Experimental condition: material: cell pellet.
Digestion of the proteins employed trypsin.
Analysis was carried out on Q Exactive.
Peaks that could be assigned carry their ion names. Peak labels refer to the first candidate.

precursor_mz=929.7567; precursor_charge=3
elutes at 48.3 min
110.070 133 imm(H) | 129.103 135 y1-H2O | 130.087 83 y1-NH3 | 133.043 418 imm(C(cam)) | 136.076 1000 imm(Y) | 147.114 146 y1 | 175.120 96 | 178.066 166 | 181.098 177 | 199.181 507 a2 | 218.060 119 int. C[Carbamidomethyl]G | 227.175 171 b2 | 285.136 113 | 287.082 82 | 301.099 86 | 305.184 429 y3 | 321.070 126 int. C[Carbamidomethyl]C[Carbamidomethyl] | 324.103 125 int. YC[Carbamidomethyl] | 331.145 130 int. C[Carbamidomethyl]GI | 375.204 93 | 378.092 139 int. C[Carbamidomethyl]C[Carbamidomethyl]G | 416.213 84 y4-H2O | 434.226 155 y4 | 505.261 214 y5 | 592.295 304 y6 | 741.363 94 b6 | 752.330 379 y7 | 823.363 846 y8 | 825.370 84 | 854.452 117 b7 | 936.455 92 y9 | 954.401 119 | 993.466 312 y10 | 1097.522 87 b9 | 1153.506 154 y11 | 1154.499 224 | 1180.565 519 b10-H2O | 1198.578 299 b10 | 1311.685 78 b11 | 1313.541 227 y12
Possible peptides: {"LIEM[Oxidation]THLNETLYC[Carbamidomethyl]C[Carbamidomethyl]GIAC[Carbamidomethyl]SAEGTK": 0.99}
Mods: oxidation on M4, carbamidomethylation on C13, carbamidomethylation on C14 and carbamidomethylation on C18
Monoisotopic mass: 2786.2384 Da
Precursor error: +3.6 ppm
Intensity explained: 86%
Protein: 4-hydroxybutyryl-CoA dehydratase/vinylacetyl-CoA-Delta-isomerase (HMPREF9195_01869, A0AA87NQI7)